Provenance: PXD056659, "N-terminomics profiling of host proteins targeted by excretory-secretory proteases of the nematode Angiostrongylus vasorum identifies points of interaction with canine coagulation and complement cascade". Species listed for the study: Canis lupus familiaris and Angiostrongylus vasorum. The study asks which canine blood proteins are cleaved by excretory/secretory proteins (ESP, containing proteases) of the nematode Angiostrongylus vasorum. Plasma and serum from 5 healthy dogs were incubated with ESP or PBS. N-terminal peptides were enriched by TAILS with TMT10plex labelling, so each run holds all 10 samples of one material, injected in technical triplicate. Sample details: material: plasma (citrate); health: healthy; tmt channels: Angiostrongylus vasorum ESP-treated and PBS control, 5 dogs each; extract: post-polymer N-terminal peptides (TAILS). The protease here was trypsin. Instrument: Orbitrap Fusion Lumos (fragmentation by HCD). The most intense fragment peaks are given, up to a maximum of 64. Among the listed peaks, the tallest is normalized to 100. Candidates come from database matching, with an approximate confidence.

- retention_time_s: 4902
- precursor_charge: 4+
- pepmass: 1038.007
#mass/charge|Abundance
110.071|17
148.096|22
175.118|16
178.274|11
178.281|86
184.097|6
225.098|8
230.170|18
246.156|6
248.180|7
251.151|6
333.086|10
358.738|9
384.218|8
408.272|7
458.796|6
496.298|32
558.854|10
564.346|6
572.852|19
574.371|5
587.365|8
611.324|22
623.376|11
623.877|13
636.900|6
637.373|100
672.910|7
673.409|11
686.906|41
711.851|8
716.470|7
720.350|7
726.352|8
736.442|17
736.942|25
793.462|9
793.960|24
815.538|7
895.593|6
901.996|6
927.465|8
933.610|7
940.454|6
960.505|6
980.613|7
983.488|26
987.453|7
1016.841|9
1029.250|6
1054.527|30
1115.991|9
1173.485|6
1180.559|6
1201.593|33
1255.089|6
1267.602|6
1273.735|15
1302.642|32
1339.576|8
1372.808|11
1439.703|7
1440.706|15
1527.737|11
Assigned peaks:
637.373 b6(2+)
686.906 b7(2+)
1201.593 y11
1302.642 y12
496.298 y4
1054.527 y10
983.488 y9
736.942 b8(2+)+i
793.960 b9(2+)+i
611.324 y5
572.852 b5(2+)
230.170 intact tag
736.442 b8(2+)
110.071 imm(H)
175.118 y1
1273.735 b6
1440.706 y13+i
1372.808 b7
333.086 int DC(cam)G
358.738 b2(2+)
793.462 b9(2+)
1115.991 y21(2+)
225.098 int SH
726.352 y6
720.350 y13(2+)
716.470 b2
1439.703 y13
815.538 b3
408.272 b3(2+)
251.151 int LH
246.156 y2
458.796 b4(2+)
Proposed peptide: (tmt)-K(tmt)EVTK(succ)EVVNSEDGSDC(cam)GDLSHTFAGSLDDLHAR isolated at M+2
P(correct): 85%
Modified residues: a TMT 6/10/11-plex tag on the N-terminus, a TMT 6/10/11-plex tag on K1, succinylation on K5 and carbamidomethylation on C16 | Molecular formula: C168[13C]8H278N46[15N]2O65S | Theoretical neutral mass: 4145.9853 Da | Matched intensity: 64% | Cleavages seen: 19 of 32 | Precursor neutral mass: 4147.999 Da (M+2 peak) | Residues whose order the peaks leave open: K1-E2, S10-D12, G13-S20, G25-L27, L30-H31